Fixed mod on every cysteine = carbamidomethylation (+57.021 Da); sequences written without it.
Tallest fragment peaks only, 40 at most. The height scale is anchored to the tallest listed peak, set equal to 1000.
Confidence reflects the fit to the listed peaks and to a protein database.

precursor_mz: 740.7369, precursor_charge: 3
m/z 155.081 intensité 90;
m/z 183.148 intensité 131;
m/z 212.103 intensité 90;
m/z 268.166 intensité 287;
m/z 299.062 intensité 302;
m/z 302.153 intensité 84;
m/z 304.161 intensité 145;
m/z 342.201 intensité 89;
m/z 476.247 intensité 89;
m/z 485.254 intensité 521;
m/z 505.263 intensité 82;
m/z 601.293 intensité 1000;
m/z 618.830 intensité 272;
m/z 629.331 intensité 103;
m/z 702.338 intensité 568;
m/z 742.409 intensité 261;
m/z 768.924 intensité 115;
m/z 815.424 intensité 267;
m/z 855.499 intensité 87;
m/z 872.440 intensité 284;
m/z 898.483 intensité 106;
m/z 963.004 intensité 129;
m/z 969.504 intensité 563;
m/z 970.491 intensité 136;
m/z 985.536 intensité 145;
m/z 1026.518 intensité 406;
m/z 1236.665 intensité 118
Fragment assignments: y2 +ER 304.16, y5 +PAE 601.29, y6 +T 702.34, y7 +L 815.42, y8 +G 872.44, y9 +P 969.50, y9++ 485.25, y10 +G 1026.52, y12 +PL 1236.67, y12++ 618.83, b3 +LGM 302.15, b6 +VDL 629.33, b7 +L 742.41, b8 +I 855.50, y9-H2O++ 476.25, GP internal 155.08, GPG internal 212.10, PLG internal 268.17, DLL internal 342.20
Sequence: LGMVDLLIEPLGPGLTPAEER
Probability: 99%
Formula: C99H166N24O31S | Precursor mass error: +0.8 ppm | Bond coverage: 12 of 20 | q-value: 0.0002 | Measured neutral mass: 2219.189 Da | Order not shown by the fragments: L1-M3, V4-L6, P10-L11, P17-E19, E20-R21

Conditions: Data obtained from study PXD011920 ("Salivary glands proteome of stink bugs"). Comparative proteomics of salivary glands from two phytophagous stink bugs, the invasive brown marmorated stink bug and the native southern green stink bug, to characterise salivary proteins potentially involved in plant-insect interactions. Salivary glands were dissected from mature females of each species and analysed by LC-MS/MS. Digestion was done with trypsin. Instrument = Q Exactive Plus.